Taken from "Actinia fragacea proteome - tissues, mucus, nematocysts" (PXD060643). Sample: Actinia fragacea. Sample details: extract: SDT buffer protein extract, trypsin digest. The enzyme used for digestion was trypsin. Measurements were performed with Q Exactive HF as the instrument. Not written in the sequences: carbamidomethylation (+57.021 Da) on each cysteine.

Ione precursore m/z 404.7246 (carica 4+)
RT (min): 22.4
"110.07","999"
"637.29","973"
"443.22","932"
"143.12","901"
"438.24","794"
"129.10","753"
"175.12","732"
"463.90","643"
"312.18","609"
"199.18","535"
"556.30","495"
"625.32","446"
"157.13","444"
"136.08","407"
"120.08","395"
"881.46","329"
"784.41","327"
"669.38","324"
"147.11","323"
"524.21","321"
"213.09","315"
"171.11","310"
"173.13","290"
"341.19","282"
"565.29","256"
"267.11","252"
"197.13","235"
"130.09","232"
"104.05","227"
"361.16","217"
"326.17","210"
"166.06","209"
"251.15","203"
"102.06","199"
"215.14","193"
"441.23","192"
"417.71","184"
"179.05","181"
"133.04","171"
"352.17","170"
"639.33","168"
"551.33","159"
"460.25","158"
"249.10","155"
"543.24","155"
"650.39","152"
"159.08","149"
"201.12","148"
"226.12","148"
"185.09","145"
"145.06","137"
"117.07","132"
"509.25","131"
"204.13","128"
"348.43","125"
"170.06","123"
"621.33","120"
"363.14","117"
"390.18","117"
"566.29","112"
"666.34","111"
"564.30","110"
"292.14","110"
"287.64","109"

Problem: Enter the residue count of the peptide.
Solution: It has 13 residues.

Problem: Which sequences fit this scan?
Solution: LLHENKPDLLMHR (99%)

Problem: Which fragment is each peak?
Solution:
  102.06 E immonium
  104.05 M immonium
  110.07 H immonium
  175.12 y_1
  199.18 a_2
  312.18 y_2
  326.17 internal-PDL
  441.23 y_7++
  443.22 y_3
  463.90 y_11+++
  509.25 internal-HENK
  556.30 y_4
  669.38 y_5
  784.41 y_6
  881.46 y_7

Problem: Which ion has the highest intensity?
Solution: The peak at m/z 110.07 belongs to H immonium, i.e. the immonium ion of histidine.

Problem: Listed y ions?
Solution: y1, y2, y3, y4, y5, y6, y7 and y11.

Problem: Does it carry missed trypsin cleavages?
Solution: The peptide contains none.

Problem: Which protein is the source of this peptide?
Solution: Cytosolic non-specific dipeptidase-like isoform X1 (LOC116307316, A0A6P8J1E9, Actinia tenebrosa), residues 298 to 310.